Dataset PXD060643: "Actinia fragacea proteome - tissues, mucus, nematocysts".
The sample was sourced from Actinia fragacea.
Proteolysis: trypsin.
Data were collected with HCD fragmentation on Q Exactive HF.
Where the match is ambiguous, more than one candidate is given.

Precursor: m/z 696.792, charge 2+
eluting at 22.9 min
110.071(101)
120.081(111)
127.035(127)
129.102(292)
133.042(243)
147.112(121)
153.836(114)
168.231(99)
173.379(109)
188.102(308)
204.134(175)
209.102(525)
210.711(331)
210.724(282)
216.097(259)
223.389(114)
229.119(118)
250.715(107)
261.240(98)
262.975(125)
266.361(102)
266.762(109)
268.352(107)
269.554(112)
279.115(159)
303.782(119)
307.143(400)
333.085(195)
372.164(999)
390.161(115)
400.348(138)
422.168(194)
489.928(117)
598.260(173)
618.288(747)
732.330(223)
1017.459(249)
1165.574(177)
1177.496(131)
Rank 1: NTC[+57.0215]ADVNPVDC[+57.0215]K
Confidence in the match: very strong, 99%
Next best: none
PTMs: carbamidomethylation on C3 and carbamidomethylation on C11
Chemical formula: C54H89N17O22S2
Calculated mass: 1391.5810 Da
Explained intensity: 38%
Backbone bonds with an ion: 7 of 11
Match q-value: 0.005
Protein: Tyrosinase-like protein tyr-3 (LOC116290072, A0A6P8HCX4)
Residues the ladder does not order: N1-T2, A4-V6, P8-V9
Peak labels: 147.112 y1, 307.143 y2, 422.168 y3, 618.288 y5, 732.330 y6, 1017.459 y9, 1177.496 y10, 216.097 b2, 129.102 y1-H2O, 188.102 a2, 133.042 imm C(cam)